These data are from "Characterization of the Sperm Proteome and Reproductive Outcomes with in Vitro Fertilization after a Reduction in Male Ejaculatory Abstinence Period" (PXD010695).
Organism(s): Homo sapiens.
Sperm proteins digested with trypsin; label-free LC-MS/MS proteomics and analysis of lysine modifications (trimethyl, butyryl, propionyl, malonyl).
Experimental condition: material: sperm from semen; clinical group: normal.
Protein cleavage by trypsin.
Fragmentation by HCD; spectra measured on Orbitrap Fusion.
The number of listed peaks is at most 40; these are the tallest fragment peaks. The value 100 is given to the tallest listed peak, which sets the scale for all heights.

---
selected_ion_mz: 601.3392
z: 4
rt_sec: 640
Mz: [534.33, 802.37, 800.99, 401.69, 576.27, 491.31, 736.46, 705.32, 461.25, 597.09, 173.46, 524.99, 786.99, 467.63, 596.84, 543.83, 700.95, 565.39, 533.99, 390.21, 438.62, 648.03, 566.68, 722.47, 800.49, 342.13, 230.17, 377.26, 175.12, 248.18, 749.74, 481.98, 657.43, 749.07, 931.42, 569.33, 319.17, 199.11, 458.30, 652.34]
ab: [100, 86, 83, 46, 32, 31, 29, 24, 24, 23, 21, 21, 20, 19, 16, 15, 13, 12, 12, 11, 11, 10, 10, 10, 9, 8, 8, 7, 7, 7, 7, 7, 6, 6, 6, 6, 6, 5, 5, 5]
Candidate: (tmt)-K(tmt)K(tmt)GQPSSAEPEDAAGSR [99%]
Modified residues: a TMT 6/10/11-plex tag on the N-terminus, a TMT 6/10/11-plex tag on K1 and a TMT 6/10/11-plex tag on K2
Chemical formula: C93[13C]12H175N26[15N]3O34
Theoretical neutral mass: 2401.3170 Da
Intensity explained: 80%
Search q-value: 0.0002
Source protein: Tumor necrosis factor alpha-induced protein 2 (TNFAIP2, Q03169)
Residues: 53-69
Species: Homo sapiens
Observed mass: 2401.328 Da
Fragment ions: 534.33: b(9) 3+ | 802.37: y(8) | 800.99: b(9) 2+ | 401.69: y(8) 2+ | 576.27: y(6) | 491.31: b(8) 3+ | 736.46: b(8) 2+ | 705.32: y(7) | 461.25: y(5) | 597.09: precursor-H2O 4+ isotope | 467.63: b(7) 3+ | 596.84: precursor-H2O 4+ | 700.95: b(7) 2+ | 565.39: b(4) 2+ | 390.21: y(4) | 438.62: b(6) 3+ | 648.03: b(12) 3+ | 566.68: b(10) 3+ | 342.13: internal PED | 230.17: whole tag | 377.26: b(4) 3+ | 175.12: y(1) | 657.43: b(6) 2+ | 931.42: y(9) | 319.17: y(3)